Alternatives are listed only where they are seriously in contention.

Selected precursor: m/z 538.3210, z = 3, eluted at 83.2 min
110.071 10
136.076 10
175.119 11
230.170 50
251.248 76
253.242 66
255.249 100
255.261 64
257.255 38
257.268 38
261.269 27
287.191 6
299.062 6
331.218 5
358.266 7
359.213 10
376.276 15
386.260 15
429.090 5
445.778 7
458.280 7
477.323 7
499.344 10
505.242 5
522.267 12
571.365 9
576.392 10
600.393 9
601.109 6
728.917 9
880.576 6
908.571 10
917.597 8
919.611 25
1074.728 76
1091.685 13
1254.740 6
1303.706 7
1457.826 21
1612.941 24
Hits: {"[+229.1629]-EVLYK[+229.1629]PSYR": "90%"}
PTMs: a TMT 6/10/11-plex tag on the N-terminus and a TMT 6/10/11-plex tag on K5 | Explained intensity: 19% | Protein match: UDP-glucuronosyltransferase (A0A3Q2CUY6) | Residues: 429-437 | Taxon: Cyprinodon variegatus | Measured neutral mass: 1611.941 Da
Interpreted peaks: [(136.08, "Y immonium"), (175.12, "y1"), (230.17, "whole tag"), (331.22, "a1"), (359.21, "b1"), (458.28, "b2"), (505.24, "y4-17"), (522.27, "y4"), (571.37, "b3"), (1091.69, "b5"), (1254.74, "y8"), (1612.94, "precursor")]

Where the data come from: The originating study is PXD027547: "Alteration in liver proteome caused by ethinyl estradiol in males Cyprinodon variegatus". Sampled organism(s): Cyprinodon variegatus. Experimental condition: run type: fraction series; material: liver; sex: male; TMT mix: 5 ethinyl estradiol 100 ng/L pools and 5 solvent control (DMSO) pools; time: 7 days exposure. The proteins underwent trypsin digestion. Instrument: LTQ Orbitrap Elite.